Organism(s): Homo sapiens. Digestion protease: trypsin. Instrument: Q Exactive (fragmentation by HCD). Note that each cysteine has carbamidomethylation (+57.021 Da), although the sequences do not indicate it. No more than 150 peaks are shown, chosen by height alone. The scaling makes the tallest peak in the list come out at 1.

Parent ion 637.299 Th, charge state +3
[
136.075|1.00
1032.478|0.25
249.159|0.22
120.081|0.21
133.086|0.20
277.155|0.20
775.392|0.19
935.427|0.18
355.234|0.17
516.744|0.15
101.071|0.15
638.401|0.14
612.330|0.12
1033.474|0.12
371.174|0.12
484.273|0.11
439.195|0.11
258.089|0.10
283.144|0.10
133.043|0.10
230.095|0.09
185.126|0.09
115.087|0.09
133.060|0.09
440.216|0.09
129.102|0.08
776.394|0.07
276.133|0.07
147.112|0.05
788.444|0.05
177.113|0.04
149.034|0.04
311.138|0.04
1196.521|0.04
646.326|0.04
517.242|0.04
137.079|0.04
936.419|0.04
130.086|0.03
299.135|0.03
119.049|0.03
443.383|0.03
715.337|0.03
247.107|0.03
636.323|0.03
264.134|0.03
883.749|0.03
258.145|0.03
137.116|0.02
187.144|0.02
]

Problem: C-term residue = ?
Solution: Arginine, R.

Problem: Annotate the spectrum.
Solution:
y1 +R[Label:13C(6)15N(4)] 185.126
y3 +GL 355.234
y4 +E 484.273
y5 +Q 612.330
y6 +Y 775.392
y7 +C 935.427
y8 +P 1032.478
y8 2+ 516.744
b2 +LY 277.155
b3 +Y 440.216
b5 +FQ 715.337
a2 249.159
int. PC-CO 230.095
int. PC 258.089
int. FQ 276.133
int. YF-CO 283.144
int. YF 311.138
int. YFQ 439.195
imm(Q) 101.071
imm(F) 120.081
imm(C(cam)) 133.043
imm(Y) 136.075
imm(Y) isotope 137.079
y8 2+ isotope 517.242
y6 isotope 776.394
y8 isotope 1033.474

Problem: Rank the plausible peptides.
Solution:
* LYYFQYPCYQEGLR[Label:13C(6)15N(4)]	almost certain

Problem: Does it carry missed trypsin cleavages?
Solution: Zero.